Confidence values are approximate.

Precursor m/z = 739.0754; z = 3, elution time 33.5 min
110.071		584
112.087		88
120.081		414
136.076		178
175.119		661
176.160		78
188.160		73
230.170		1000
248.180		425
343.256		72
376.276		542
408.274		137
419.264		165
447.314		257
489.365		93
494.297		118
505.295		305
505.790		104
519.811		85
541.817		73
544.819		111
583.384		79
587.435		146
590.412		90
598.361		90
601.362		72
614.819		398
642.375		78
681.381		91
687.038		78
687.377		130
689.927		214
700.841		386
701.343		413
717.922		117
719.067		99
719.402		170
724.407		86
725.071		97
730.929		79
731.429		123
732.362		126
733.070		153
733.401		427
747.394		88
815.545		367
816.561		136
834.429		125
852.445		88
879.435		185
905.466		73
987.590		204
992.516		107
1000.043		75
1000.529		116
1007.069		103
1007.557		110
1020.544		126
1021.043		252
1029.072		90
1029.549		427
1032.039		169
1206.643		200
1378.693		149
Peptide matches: not identified
Neutral mass: 2214.204 Da

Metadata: Material from Homo sapiens was analysed. Peptides were produced with trypsin as the protease. Fragmentation: HCD; instrument: Orbitrap Exploris 480.